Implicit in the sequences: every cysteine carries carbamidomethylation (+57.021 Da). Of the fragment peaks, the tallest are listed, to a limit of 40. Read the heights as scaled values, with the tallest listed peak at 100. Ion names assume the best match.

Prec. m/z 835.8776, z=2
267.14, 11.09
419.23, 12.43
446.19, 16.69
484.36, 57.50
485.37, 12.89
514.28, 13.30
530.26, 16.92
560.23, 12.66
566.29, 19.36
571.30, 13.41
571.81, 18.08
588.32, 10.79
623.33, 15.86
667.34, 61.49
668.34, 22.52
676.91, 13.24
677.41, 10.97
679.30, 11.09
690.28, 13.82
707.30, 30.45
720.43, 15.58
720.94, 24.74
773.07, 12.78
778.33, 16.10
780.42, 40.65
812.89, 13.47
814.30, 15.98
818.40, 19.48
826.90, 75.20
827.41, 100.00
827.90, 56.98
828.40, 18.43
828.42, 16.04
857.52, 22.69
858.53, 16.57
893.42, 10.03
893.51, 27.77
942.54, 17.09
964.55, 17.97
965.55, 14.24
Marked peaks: [(419.23, "y3 +DER"), (566.29, "y4 +F"), (667.34, "y5 +T"), (780.42, "y6 +I"), (893.51, "y7 +L"), (964.55, "y8 +A"), (446.19, "b4"), (560.23, "b5 +N"), (707.30, "b6 +F"), (778.33, "b7 +A"), (690.28, "b6-NH3"), (679.30, "a6"), (826.90, "parent-H2O²⁺"), (668.34, "y5 iso1")]
Peptide call: NDDTNFALITFDER (high, 90%)
Modifications: none | Elemental formula: C72H107N19O27 | Calculated mass: 1669.7584 Da | Precursor mass error: -10.6 ppm | Explained intensity: 40% | Cleavages seen: 8 of 13 | Source protein: Pleckstrin homology domain protein OPY1 (OPY1, P38271) | Protein positions: 282-295 | Precursor neutral mass: 1669.741 Da | Order not shown by the fragments: N1-T4, D12-R14

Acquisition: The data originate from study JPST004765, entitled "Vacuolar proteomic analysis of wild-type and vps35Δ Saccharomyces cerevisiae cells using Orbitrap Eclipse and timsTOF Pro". Sampled organism(s): Saccharomyces cerevisiae. Sample details: strain: BY4741; material: isolated vacuoles; genotype: vps35 deletion; time: stationary phase. The digestion used trypsin. Expect fragment mass errors of up to 0.5 m/z.